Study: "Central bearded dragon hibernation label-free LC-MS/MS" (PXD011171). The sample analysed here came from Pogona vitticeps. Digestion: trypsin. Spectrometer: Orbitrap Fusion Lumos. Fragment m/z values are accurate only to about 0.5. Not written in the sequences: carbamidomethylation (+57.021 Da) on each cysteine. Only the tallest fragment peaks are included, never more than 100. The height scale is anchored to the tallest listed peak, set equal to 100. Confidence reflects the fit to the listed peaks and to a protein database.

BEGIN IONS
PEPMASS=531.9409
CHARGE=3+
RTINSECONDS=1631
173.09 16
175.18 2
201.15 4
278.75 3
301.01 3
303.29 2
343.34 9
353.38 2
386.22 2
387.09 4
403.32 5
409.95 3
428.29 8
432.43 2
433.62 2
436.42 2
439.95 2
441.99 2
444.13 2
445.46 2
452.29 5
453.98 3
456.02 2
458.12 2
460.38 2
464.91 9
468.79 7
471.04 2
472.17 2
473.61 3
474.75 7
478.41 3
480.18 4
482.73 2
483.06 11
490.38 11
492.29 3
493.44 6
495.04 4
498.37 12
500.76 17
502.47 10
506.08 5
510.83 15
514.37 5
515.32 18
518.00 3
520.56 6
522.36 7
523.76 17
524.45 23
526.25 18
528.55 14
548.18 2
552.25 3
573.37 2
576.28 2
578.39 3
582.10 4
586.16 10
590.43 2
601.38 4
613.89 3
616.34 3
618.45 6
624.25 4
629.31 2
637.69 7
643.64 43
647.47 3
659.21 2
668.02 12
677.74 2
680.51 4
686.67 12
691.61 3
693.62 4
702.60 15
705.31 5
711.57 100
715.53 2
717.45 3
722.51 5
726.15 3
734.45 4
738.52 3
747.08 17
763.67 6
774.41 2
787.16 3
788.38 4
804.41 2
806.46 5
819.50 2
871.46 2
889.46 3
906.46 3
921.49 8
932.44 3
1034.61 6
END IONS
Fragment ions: y14++ (711.57), prec-H2O+++ (526.25), y15++ (747.08), b2 (173.09), y14-H2O++ (702.60), y15+++ (498.37), y13++ (668.02), y5 (490.38), y9 (921.49), y10 (1034.61), y6 (618.45), y8 (806.46), y7 (705.31), y4 (403.32), b8 (788.38), b9 (889.46)
Best candidate: TASGDKLDTSQSGKAK 99%
PTMs: none
Formula: C64H112N20O27
Precursor error: +0.2 ppm
Matched intensity: 36%
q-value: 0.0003
Protein: Heat shock 70 kDa protein 4L (HSPA4L, A0A6J0SQF3)
Taxon: Pogona vitticeps